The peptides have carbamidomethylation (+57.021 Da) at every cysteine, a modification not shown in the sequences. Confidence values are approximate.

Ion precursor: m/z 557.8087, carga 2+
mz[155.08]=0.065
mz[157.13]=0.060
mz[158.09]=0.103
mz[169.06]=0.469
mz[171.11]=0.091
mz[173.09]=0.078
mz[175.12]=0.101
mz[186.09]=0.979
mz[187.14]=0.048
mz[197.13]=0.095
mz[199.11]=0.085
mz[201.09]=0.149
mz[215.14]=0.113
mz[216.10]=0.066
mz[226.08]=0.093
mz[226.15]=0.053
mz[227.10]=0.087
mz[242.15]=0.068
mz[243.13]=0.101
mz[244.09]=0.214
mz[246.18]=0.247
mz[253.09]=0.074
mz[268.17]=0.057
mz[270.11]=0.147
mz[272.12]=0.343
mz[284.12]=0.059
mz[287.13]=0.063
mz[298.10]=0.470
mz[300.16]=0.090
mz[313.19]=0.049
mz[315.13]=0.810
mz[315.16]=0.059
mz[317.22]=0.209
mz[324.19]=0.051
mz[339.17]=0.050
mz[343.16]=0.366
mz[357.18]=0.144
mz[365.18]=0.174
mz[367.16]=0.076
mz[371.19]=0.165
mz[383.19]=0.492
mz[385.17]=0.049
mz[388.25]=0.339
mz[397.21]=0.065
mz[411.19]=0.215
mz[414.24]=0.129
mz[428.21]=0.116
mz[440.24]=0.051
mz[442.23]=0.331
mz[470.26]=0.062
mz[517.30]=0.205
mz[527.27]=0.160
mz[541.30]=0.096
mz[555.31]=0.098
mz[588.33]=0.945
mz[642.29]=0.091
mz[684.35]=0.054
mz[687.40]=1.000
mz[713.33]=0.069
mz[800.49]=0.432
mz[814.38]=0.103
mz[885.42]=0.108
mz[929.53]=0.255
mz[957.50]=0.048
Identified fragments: a2 158.09, b2-17 169.06, int. VA 171.11, b2 186.09, int. AE 201.09, int. EL-28 215.14, int. NE-28 216.10, int. NE-18 226.08, int. AAV 242.15, int. EL 243.13, int. NE 244.09, y2 246.18, int. AEA 272.12, a3 287.13, b3-17 298.10, int. VAE 300.16, b3 315.13, y3 317.22, int. NEL-18 339.17, int. AEAA 343.16, int. NEL 357.18, int. VAEA 371.19, y4 388.25, b4-17 411.19, b4 428.21, y5 517.30, y6 588.33, y7 687.40, y8 800.49, y9 929.53
Matches:
1. ANELVAEAAVK 99%
PTMs: none
Elemental formula: C48H83N13O17
Monoisotopic mass: 1113.6030 Da
Precursor error: -0.1 ppm
Backbone bonds with an ion: 8 of 10
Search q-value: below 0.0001
Order not fixed by the main ion series: A1-N2, V10-K11
Probably mixed in: ATLPEGTLATADSGAHR (3+, m/z 556.62): b2 173.09, y1 175.12, y4 440.24, y5 527.27, y6 642.29, y7 713.33, y8 814.38, y9 885.42

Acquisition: Species in the dataset: Alteromonas macleodii and Ruegeria pomeroyi DSS-3. Recorded for this sample: strain: DSS-3; material: cells; medium: glucose + acetate. Digestion enzyme: trypsin. Tandem mass spectra were obtained on Orbitrap Fusion.